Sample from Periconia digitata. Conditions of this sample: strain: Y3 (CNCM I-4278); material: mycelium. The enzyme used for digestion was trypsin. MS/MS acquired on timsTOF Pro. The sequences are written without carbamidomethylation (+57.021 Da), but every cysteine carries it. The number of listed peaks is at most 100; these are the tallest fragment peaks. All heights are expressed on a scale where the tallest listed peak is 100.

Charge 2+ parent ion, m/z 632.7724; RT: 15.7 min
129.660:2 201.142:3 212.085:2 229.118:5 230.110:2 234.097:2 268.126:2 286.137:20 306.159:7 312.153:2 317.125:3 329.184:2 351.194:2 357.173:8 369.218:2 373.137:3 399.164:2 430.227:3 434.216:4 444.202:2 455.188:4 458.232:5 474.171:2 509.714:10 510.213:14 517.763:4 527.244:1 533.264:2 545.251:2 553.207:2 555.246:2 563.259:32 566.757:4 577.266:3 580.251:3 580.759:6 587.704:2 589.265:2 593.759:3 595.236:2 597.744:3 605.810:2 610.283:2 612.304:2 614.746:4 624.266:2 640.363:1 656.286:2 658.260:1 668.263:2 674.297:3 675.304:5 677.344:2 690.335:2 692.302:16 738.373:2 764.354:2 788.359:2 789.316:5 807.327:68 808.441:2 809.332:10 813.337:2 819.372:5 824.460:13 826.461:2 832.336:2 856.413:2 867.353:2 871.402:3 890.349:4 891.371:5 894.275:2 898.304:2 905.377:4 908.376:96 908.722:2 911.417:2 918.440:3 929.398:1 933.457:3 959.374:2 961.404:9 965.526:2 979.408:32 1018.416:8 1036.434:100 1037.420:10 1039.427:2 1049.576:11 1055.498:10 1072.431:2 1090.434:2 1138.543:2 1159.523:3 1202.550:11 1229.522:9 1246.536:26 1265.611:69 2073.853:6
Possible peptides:
* DLGATDEEQMR	secure
Monoisotopic mass: 1263.5401 Da
Mass error: -7.8 ppm
Share of listed intensity explained: 55%
Bond coverage: 9 of 10
Taxon: Periconia digitata
Neutral mass: 1263.530 Da
Residues whose order the peaks leave open: D1-L2
Fragment matches: 306.159 [y2], 434.216 [y3], 563.259 [y4], 692.302 [y5], 807.327 [y6], 908.376 [y7], 979.408 [y8], 1036.434 [y9], 229.118 [b2], 286.137 [b3], 357.173 [b4], 1090.434 [b10], 545.251 [y4-H2O], 674.297 [y5-H2O], 789.316 [y6-H2O], 961.404 [y8-H2O], 1018.416 [y9-H2O], 509.714 [y9-H2O++], 268.126 [b3-H2O], 1072.431 [b10-H2O], 329.184 [a4], 624.266 [p-NH3++]